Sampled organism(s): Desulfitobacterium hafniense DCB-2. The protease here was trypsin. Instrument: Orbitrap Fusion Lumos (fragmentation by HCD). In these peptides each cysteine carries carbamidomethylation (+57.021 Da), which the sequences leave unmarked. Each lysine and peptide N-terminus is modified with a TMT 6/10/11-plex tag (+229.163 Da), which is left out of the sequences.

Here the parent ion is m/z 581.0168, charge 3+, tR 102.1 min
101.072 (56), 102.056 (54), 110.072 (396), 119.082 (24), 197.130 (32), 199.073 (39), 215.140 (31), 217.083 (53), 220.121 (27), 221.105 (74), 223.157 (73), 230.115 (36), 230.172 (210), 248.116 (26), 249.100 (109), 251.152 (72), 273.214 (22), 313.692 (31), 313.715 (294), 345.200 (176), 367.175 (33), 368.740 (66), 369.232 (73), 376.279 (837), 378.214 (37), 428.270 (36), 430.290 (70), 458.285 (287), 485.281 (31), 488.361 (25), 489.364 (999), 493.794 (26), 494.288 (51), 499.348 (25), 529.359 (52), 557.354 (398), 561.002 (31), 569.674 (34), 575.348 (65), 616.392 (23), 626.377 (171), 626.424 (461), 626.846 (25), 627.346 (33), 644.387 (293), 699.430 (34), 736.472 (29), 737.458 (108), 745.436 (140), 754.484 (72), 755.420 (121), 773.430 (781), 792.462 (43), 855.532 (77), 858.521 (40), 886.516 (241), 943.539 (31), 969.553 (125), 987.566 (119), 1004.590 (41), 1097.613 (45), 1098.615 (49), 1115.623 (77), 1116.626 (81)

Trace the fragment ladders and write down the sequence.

The precursor, m/z 581.0168 with charge state 3+, has neutral mass 1740.029 Da.

y series | from C-terminus | start H2O + H+ (19.018):
y1 376.279: +357.261 = K(+229.16)
y2 489.364: +113.085 = L/I
y3 626.424: +137.060 = H
y4 754.484: +128.060 = Q
y5 855.532: +101.048 = T
What is left from the last y ion to MH+: 885.50 = residues not identified by this step

b series (read from the N-terminus; start 1.007, a proton):
b1 345.200: +344.193 = D with the terminal +229.16
b2 458.285: +113.085 = L/I
b3 557.354: +99.069 = V
b4 644.387: +87.033 = S
b5 773.430: +129.043 = E
b6 886.516: +113.086 = L/I
b7 987.566: +101.050 = T
b8 1115.623: +128.057 = Q
Interval from the last b ion to the full peptide (MH+ less H2O): 607.40 = residues not identified by this step

The peptide assignment is DLVSELTQHLK, for which the calculated mass is 1740.019 Da. The ladders do not distinguish L from I.

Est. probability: 0.99
Annotation: 101.072 is imm(Q), 102.056 is imm(E), 110.072 is imm(H), 197.130 is internal-LT-H2O, 199.073 is internal-SE-H2O, 215.140 is internal-LT, 217.083 is internal-SE, 223.157 is internal-HL-CO, 230.115 is internal-TQ, 230.172 is whole tag, 251.152 is internal-HL, 313.715 is y3++, 345.200 is b1, 367.175 is internal-TQH, 369.232 is y4-NH3++, 376.279 is y1, 428.270 is y5++, 430.290 is a2, 458.285 is b2, 489.364 is y2, 529.359 is a3, 557.354 is b3, 575.348 is p-NH3+++, 616.392 is a4, 626.377 is b4-H2O, 626.424 is y3, 626.846 is b9++, 627.346 is b9++ 13C, 644.387 is b4, 736.472 is y4-H2O, 737.458 is y4-NH3, 745.436 is a5, 754.484 is y4, 755.420 is b5-H2O, 773.430 is b5, 855.532 is y5, 858.521 is a6, 886.516 is b6, 969.553 is b7-H2O, 987.566 is b7, 1097.613 is b8-H2O, 1098.615 is b8-H2O 13C, 1115.623 is b8, 1116.626 is b8 13C